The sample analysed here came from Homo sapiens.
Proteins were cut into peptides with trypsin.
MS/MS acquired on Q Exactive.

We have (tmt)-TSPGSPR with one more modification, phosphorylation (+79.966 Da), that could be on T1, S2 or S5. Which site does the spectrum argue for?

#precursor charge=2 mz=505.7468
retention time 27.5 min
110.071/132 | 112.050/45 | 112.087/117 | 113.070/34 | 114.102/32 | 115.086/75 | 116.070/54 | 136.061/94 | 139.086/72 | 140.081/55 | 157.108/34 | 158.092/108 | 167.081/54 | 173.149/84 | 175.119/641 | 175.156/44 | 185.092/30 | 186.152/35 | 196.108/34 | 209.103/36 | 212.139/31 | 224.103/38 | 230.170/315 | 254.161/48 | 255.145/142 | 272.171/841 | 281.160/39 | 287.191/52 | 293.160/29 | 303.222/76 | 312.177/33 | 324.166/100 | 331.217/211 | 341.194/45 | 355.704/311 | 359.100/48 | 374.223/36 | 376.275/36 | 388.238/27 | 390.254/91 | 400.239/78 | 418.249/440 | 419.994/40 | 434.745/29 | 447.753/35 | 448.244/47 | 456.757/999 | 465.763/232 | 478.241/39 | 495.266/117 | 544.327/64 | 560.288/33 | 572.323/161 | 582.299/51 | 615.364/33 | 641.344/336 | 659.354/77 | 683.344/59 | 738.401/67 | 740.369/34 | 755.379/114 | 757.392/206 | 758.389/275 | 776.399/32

ion(s): b(2) at 418.249 and b(4) at 572.323 | fits: S5 | does not fit: S2. S5, not T1, is consistent with b(1) at 331.217, b(2) at 418.249 and b(4) at 572.323. Modification site S5, peptide (tmt)-TSPGS(ph)PR.

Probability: 0.99
Fragment assignments: 175.119 (y(1) +R) | 272.171 (y(2) +P) | 331.217 (b(1) +(tmt)-T) | 418.249 (b(2) +S) | 572.323 (b(4) +PG) | 157.108 (y(1)-18) | 158.092 (y(1)-17) | 254.161 (y(2)-18) | 255.145 (y(2)-17) | 341.194 (y(3)-98) | 495.266 (y(5)-98) | 582.299 (y(6)-98) | 400.239 (b(2)-18) | 641.344 (b(5)-98) | 738.401 (b(6)-98) | 303.222 (a(1)) | 390.254 (a(2)) | 544.327 (a(4)) | 456.757 (precursor-98^2+) | 167.081 (internal SP-18) | 185.092 (internal SP) | 112.087 (imm. R-17) | 230.170 (cleaved tag)